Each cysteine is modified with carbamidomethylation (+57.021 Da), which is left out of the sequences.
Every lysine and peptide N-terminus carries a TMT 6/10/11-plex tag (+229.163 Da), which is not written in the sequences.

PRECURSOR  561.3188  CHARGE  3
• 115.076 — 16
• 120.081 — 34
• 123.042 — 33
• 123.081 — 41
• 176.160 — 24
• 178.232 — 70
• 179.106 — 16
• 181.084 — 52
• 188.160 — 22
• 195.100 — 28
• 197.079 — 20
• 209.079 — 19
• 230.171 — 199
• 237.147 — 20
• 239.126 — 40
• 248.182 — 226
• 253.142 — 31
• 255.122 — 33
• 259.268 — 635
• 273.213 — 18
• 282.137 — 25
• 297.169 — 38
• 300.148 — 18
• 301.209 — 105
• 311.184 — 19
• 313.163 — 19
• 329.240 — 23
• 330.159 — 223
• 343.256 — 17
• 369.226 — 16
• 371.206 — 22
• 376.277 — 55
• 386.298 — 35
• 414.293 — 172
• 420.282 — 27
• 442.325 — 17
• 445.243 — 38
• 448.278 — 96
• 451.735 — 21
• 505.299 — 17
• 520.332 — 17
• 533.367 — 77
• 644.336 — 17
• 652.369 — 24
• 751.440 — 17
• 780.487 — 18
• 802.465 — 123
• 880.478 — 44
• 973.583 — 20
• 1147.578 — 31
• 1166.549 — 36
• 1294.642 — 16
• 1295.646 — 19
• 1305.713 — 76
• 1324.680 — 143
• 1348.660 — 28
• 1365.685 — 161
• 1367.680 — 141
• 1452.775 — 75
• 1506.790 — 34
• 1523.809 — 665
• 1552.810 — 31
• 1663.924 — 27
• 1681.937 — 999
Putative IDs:
1. FGAFVEIFSGK with a sodium ion in place of a proton (+21.982 Da); the site is not settled - 0.40
Measured neutral mass: 1680.935 Da
Assigned peaks: Imm-F 120.081 | cleaved tag 230.171 | y1 376.277 | b3 505.299 | y3 520.332 | b4 652.369 | b5 751.440 | y5 780.487 | y10 1305.713 | prec 1681.937

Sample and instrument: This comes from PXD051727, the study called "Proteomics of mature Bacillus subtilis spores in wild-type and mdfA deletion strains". Species sampled: Bacillus subtilis PY79. Recorded for this sample: strain: PY79; material: mature spores; extract: high pH reversed-phase peptide fraction; fraction: 8. Digestion of the proteins employed trypsin. Analysis was carried out on Orbitrap Fusion.